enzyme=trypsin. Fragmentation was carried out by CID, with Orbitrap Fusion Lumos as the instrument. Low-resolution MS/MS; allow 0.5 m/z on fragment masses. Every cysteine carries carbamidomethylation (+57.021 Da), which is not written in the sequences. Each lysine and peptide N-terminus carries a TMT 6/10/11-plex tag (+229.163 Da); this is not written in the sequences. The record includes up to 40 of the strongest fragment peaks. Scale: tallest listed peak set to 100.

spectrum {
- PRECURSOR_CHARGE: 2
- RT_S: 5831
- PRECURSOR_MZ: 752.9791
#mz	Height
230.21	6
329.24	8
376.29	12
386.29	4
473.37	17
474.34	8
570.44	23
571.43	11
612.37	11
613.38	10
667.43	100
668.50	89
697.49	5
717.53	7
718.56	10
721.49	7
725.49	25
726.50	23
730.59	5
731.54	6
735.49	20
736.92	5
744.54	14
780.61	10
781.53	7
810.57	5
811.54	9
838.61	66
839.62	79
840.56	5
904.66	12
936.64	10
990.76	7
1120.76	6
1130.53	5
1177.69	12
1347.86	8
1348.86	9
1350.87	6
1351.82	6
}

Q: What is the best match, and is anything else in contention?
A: VGPELLPPPK
Estimated confidence: 99%

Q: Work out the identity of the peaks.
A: 667.43: y4; 838.61: b6; 725.49: b5; 570.44: y3; 473.37: y2; 376.29: y1; 612.37: b4; 571.43: y3 iso1; 780.61: y5; 329.24: b1; 810.57: a6; 697.49: a5; 386.29: b2

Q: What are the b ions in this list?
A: b1, b2, b4, b5 and b6.